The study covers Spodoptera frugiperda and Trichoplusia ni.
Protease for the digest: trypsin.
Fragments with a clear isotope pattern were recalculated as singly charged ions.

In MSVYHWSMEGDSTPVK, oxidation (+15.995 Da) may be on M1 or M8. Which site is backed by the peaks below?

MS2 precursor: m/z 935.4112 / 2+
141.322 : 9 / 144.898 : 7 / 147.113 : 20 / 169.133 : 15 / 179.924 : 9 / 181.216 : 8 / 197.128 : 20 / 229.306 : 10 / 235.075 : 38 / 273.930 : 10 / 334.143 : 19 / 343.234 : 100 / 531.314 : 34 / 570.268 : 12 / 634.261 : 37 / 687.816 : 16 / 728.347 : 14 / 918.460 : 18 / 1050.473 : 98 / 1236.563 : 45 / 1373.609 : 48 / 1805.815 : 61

Localized to M1: M[Oxidation]SVYHWSMEGDSTPVK. y10+ at 1050.473, y11+ at 1236.563 and y12+ at 1373.609 can be matched with the modification on M1, but not with it on M8.

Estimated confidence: firm, 99%
Explained peaks:
- y1+ +K, 147.113
- y3+ +PV, 343.234
- y5+ +ST, 531.314
- y10+, 1050.473
- y11+ +W, 1236.563
- y12+ +H, 1373.609
- b2+ +M[Oxidation]S, 235.075
- b3+ +V, 334.143
- b5+ +YH, 634.261
- b5-CH4SO+, 570.268
- int PV-CO, 169.133
- int PV, 197.128